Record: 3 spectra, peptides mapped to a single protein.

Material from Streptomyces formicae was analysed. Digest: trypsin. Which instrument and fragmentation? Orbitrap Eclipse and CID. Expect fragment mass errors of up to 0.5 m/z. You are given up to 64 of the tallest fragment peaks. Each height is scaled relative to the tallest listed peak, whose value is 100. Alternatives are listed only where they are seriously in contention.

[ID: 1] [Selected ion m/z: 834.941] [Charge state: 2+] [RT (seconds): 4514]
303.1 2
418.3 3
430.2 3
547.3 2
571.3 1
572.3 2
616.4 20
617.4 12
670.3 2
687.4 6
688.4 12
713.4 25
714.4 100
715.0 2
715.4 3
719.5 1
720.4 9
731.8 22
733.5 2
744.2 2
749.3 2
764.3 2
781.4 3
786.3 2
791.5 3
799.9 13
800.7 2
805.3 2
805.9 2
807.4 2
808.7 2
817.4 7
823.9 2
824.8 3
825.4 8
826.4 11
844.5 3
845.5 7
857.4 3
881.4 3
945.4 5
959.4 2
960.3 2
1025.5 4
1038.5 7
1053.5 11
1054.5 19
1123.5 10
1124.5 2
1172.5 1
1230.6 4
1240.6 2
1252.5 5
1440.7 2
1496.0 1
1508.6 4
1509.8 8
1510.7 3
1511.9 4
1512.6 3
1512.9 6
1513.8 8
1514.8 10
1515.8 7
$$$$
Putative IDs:
  (+304.21)-LEYDLDGELAAR - 99%
Interpreted peaks: 430.2 y4; 616.4 y6; 844.5 y8; 418.3 b1; 547.3 b2; 825.4 b4; 1053.5 b6; 713.4 y7-H2O; 714.4 y7-NH3; 807.4 b4-H2O; 1025.5 a6

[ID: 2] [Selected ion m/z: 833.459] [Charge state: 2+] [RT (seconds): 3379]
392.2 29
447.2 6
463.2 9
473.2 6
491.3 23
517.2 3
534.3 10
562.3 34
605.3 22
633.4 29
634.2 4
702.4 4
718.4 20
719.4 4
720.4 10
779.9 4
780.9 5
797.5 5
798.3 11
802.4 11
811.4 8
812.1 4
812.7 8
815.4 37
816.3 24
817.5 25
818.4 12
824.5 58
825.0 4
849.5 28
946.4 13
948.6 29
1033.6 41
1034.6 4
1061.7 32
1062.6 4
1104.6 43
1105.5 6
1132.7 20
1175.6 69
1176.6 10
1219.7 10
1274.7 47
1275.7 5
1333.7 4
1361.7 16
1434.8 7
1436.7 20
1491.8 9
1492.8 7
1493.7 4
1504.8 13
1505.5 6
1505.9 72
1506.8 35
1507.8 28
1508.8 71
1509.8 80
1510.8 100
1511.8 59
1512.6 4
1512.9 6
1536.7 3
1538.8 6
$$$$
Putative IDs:
  (+304.21)-SVAASEVIASGGGTR - 99%
Interpreted peaks: 447.2 y5; 534.3 y6; 605.3 y7; 718.4 y8; 817.5 y9; 946.4 y10; 1033.6 y11; 1104.6 y12; 1175.6 y13; 1274.7 y14; 392.2 b1; 491.3 b2; 562.3 b3; 633.4 b4; 720.4 b5; 849.5 b6; 948.6 b7; 1061.7 b8; 1132.7 b9; 1219.7 b10; 1333.7 b12; 1491.8 b14; 473.2 b2-H2O; 702.4 b5-H2O; 463.2 a2; 824.5 parent-H2O^2; 719.4 y8 13C; 818.4 y9 13C; 1034.6 y11 13C; 1062.6 b8 13C; 1105.5 y12 13C; 1176.6 y13 13C; 1275.7 y14 13C; 1492.8 b14 13C

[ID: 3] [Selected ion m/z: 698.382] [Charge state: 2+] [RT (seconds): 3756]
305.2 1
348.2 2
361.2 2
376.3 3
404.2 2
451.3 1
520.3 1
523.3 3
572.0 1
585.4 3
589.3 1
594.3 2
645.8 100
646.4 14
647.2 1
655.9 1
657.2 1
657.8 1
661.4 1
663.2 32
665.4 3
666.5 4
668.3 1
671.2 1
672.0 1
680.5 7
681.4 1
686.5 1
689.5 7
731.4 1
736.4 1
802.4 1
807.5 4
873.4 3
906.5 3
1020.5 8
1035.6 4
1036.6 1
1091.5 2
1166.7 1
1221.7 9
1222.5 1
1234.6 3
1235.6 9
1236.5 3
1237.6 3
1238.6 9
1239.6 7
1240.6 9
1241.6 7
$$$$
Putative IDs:
  (+304.21)-AFAAAAVEADR - 99%
Interpreted peaks: 361.2 y3; 873.4 y9; 1020.5 y10; 376.3 b1; 523.3 b2; 594.3 b3; 665.4 b4; 736.4 b5; 807.5 b6; 906.5 b7; 1035.6 b8; 1221.7 b10; 348.2 a1; 689.5 parent-H2O^2; 1036.6 b8 13C; 1222.5 b10 13C

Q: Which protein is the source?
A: Anhydro-N-acetylmuramic acid kinase (anmK, A0A291QKE1).

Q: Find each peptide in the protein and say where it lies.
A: AFAAAAVEADR (73-83), LEYDLDGELAAR (203-214), SVAASEVIASGGGTR (282-296).

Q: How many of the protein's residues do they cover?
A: 38 of 389 residues, which is 10%.